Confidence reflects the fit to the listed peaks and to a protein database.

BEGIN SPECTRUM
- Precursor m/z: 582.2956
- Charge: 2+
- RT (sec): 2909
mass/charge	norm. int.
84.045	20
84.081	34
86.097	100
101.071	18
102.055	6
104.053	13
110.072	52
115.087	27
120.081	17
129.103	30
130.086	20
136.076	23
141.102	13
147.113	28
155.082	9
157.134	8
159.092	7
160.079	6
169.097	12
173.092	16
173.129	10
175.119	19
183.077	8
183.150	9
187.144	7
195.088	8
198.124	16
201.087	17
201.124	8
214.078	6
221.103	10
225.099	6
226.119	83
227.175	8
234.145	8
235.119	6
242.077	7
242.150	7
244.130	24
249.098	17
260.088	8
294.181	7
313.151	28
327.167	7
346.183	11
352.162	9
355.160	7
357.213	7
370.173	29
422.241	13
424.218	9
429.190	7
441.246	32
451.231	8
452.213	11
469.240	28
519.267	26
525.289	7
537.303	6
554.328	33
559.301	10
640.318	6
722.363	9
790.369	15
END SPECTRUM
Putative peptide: EAIQYHGAFK
Confidence in the match: 0.99
PTMs: none; Calculated monoisotopic mass: 1162.5771 Da; Precursor mass error: -0.4 ppm; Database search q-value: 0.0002; Measured neutral mass: 1162.577 Da
Peak annotations: E-H2O immonium at 84.045 | K-NH3 immonium at 84.081 | L/I immonium at 86.097 | Q immonium at 101.071 | a1 at 102.055 | H immonium at 110.072 | F immonium at 120.081 | y1-H2O at 129.103 | y1-NH3 at 130.086 | Y immonium at 136.076 | y1 at 147.113 | a2 at 173.092 | b2-H2O at 183.077 | b2 at 201.087 | y2 at 294.181 | y4 at 422.241 | b4-H2O at 424.218 | internal QYH at 429.190 | y5 at 559.301 | y6 at 722.363

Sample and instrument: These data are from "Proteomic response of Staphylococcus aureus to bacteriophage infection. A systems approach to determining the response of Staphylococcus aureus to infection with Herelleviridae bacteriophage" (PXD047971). Biological source: Staphylococcus aureus. Conditions of this sample: strain: SA191REV (sequence type 239); material: cells; medium: LB. The sample was digested using trypsin. Instrument: Q Exactive HF.